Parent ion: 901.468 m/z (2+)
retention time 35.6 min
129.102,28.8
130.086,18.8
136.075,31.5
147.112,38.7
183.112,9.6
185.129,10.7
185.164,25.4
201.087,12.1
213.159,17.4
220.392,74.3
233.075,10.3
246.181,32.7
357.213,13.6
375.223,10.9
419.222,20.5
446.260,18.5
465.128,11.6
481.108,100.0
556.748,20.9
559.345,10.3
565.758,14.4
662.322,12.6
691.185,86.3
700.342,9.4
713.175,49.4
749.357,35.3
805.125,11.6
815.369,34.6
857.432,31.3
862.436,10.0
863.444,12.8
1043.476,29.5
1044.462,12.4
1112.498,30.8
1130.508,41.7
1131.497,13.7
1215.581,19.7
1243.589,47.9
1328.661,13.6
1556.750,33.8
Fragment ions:
  147.11 y1
  246.18 y2
  375.22 y3
  446.26 y4
  559.35 y5
  700.34 b6
  815.37 b7
  1043.48 b9
  1130.51 b10
  565.76 b10^2+
  1243.59 b11
  1556.75 b14
  129.10 y1-18
  130.09 y1-17
  357.21 y3-18
  1112.50 b10-18
  556.75 b10-18^2+
Hits:
1. DNSRNLDLDSIIAEVK, probability 0.99
Modified residues: none
Molecular formula: C75H128N22O29
Intensity explained: 41%
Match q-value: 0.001
Organism: Homo sapiens
Observed mass: 1800.921 Da

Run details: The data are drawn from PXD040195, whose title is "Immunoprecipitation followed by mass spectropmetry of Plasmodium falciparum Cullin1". The sample analysed here came from Plasmodium falciparum 3D7. Experimental condition: material: parasite lysate (asexual erythrocytic stages); genotype: GFP-expressing control; treatment: GFP-Trap immunoprecipitation; time: asynchronous culture; medium: RPMI 1640-albumax with human erythrocytes; extract: GFP-Trap eluate, in-gel tryptic digest. Protein digestion was performed with trypsin. The measurements used Q Exactive HF as the mass spectrometer and HCD for fragmentation.